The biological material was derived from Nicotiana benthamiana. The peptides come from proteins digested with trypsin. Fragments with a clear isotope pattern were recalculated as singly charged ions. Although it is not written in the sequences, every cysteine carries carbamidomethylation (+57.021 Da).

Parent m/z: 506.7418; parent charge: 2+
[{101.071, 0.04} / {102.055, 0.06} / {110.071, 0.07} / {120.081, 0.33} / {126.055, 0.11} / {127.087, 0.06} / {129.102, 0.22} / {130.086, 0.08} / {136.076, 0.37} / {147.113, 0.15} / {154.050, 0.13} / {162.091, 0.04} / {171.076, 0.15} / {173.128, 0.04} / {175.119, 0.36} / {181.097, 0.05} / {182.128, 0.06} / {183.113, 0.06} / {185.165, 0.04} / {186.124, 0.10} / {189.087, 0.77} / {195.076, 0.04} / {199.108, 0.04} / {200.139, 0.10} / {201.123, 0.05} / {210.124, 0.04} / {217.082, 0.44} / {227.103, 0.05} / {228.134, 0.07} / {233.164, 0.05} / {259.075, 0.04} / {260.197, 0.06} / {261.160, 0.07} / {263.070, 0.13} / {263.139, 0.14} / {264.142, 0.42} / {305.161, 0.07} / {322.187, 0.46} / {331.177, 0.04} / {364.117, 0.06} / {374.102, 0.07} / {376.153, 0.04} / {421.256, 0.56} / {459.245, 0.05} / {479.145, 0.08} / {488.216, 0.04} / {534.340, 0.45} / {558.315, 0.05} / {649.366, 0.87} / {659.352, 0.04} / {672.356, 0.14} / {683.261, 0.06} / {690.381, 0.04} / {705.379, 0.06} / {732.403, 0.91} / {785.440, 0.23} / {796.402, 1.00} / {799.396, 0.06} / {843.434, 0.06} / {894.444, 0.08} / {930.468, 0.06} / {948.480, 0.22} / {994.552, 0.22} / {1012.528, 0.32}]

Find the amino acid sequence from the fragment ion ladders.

At charge 2+, a precursor m/z of 506.7418 gives a neutral mass of 1011.469 Da.

With water plus a proton (19.018) as the starting point, the y ladder from the C-terminus reads:
y1 175.119: +156.101 = R
y2 322.187: +147.068 = F
y3 421.256: +99.069 = V
y4 534.340: +113.084 = L/I
y5 649.366: +115.026 = D
y6 796.402: +147.036 = M(+15.99)
How far from the last y ion to MH+? 216.07 = a mass that would fit D + T, or E + S

b-ion ladder, read starting at the N-terminus, from a single proton (1.007):
b2 217.082: +216.075 = a mass that would fit D + T, or E + S
b3 364.117: +147.035 = M(+15.99)
b4 479.145: +115.028 = D

What the steps support is [216.075 Da]M(+15.99)DLVFR; they leave the rest open. Each L may be isoleucine.

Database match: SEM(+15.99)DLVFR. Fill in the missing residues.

216.075 Da is SE, whose residues add up to 216.075.
Calculated mass 1011.470 Da; observed 1011.469 Da.

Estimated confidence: very high, 99%
Fragment assignments:
m/z 175.119: y(1)
m/z 322.187: y(2)
m/z 421.256: y(3)
m/z 534.340: y(4)
m/z 649.366: y(5)
m/z 796.402: y(6)
m/z 217.082: b(2)
m/z 364.117: b(3)
m/z 479.145: b(4)
m/z 305.161: y(2)-NH3
m/z 732.403: y(6)-CH4SO
m/z 189.087: a(2)
m/z 263.070: internal-M(+15.99)D
m/z 376.153: internal-M(+15.99)DL
m/z 102.055: E immonium
m/z 120.081: F immonium